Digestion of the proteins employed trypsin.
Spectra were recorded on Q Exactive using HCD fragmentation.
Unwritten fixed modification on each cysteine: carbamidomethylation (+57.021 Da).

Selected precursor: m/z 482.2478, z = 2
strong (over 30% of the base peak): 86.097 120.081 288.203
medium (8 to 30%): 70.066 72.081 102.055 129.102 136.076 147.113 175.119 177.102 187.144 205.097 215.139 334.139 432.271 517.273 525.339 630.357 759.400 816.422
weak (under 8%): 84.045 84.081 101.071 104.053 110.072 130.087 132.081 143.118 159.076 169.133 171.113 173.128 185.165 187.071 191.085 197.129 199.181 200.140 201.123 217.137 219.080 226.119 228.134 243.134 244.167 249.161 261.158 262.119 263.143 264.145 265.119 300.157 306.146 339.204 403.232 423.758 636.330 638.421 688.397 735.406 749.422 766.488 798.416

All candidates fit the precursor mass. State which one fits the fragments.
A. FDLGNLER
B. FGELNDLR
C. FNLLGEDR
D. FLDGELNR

Option B.

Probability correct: 99%
Peak annotations:
84.045: imm. E-H2O
86.097: imm. L/I
102.055: imm. E
120.081: imm. F
159.076: internal GE-CO
175.119: y1
177.102: a2
187.071: internal GE
200.140: internal LN-CO
205.097: b2
215.139: internal EL-CO
228.134: internal LN
243.134: internal EL
288.203: y2
300.157: internal GEL
306.146: a3
334.139: b3
403.232: y3
517.273: y4
630.357: y5
759.400: y6
798.416: y7-H2O
816.422: y7